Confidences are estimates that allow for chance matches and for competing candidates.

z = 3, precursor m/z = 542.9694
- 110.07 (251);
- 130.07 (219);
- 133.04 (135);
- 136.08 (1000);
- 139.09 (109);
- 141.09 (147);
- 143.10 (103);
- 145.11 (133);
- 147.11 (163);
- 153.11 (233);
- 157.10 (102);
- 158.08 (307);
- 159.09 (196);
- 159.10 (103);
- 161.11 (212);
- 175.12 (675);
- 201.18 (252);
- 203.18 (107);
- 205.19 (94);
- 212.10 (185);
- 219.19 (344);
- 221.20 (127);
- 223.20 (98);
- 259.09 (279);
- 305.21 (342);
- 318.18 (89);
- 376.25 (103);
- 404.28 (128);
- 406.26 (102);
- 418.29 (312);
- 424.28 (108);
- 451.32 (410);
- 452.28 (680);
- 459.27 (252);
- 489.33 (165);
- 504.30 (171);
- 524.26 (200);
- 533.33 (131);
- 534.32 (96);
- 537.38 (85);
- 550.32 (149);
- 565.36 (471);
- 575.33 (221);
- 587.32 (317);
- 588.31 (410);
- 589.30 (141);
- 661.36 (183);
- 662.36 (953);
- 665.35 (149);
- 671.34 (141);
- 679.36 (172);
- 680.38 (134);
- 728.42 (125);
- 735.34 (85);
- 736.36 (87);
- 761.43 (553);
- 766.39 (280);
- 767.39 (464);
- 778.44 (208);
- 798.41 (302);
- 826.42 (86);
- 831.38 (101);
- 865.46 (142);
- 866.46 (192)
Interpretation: [iTRAQ8plex]-FNSGGVVSACLIR (firm)
Modifications: an iTRAQ 8-plex tag on the N-terminus | Calculated monoisotopic mass: 1625.8866 Da | Mass error: -0.2 ppm | Matched intensity: 31% | Cleavages seen: 8 of 12 | Protein: Uncharacterized protein (PHATRDRAFT_50236, B7GDE6) | Protein positions: 222-234 | Taxon: Phaeodactylum tricornutum | Measured neutral mass: 1625.886 Da
Fragment annotation: y1 175.12; a1 424.28; b1 452.28; y9²⁺ 459.27; y4 504.30; y5 575.33; y12²⁺ 588.31; y6 662.36; y7 761.43; b5 767.39; b6 866.46

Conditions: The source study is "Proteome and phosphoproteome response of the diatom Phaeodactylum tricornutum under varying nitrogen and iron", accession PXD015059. Organism: Phaeodactylum tricornutum. Proteolytic enzyme: trypsin. MS used: LTQ Orbitrap Velos.